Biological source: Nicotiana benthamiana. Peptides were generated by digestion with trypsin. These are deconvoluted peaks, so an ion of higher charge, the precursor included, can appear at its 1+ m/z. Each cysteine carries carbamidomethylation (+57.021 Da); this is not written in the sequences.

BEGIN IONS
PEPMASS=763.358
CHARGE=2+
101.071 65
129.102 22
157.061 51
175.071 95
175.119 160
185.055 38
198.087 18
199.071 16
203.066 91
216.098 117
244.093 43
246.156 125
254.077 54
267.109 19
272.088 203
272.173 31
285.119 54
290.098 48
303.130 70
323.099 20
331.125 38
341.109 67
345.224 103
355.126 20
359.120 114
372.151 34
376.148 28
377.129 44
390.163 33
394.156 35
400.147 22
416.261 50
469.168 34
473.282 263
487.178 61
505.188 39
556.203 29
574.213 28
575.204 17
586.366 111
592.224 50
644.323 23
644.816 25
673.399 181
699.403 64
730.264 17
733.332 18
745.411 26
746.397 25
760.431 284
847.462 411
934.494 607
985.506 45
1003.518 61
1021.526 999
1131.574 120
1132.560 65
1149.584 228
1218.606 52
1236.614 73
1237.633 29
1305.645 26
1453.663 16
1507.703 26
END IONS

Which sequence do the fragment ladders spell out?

Since the precursor at m/z 763.358 has charge 2+, its neutral mass is 1524.701 Da.

Starting from water plus a proton (19.018), the y series reads from the C-terminus:
y1 175.119: +156.101 = R
y2 246.156: +71.037 = A
y3 345.224: +99.068 = V
y4 416.261: +71.037 = A
y5 473.282: +57.021 = G
y6 586.366: +113.084 = L/I
y7 673.399: +87.033 = S
y8 760.431: +87.032 = S
y9 847.462: +87.031 = S
y10 934.494: +87.032 = S
y11 1021.526: +87.032 = S
y12 1149.584: +128.058 = Q
y13 1236.614: +87.030 = S
Final y -> MH+: 289.09 = a stretch of undetermined residues

The b ions, taken from the N-terminus, build up from a proton (1.007):
b2 203.066: +202.059 = tentatively A + M, or D + S, order unknown
b3 290.098: +87.032 = S
b4 377.129: +87.031 = S
b5 505.188: +128.059 = Q
b6 592.224: +87.036 = S

Sequence with mass gaps: [gap 202.059]SSQSSSSSLGAVAR. Each L may be isoleucine.

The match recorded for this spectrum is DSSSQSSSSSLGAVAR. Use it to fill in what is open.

202.059 Da is DS, whose residues add up to 202.059.
Whole peptide: calculated 1524.702 Da, measured 1524.701.

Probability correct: 99%
Matched peaks:
m/z 1021.53: y(11)
m/z 934.49: y(10)
m/z 847.46: y(9)
m/z 760.43: y(8)
m/z 473.28: y(5)
m/z 1149.58: y(12)
m/z 272.09: b(3)-H2O
m/z 673.40: y(7)
m/z 175.12: y(1)
m/z 246.16: y(2)
m/z 1131.57: y(12)-H2O
m/z 216.10: int SQ
m/z 359.12: b(4)-H2O
m/z 586.37: y(6)
m/z 345.22: y(3)
m/z 175.07: a(2)
m/z 203.07: b(2)
m/z 1236.61: y(13)
m/z 303.13: int SSQ
m/z 101.07: Imm-Q
m/z 1132.56: y(12)-NH3
m/z 487.18: b(5)-H2O
m/z 1003.52: y(11)-H2O
m/z 285.12: int SSQ-H2O
m/z 1218.61: y(13)-H2O
m/z 416.26: y(4)
m/z 592.22: b(6)
m/z 290.10: b(3)
m/z 377.13: b(4)
m/z 505.19: b(5)
m/z 185.06: b(2)-H2O
m/z 390.16: int SSSQ
m/z 574.21: b(6)-H2O
m/z 1305.65: y(14)-H2O
m/z 198.09: int SQ-H2O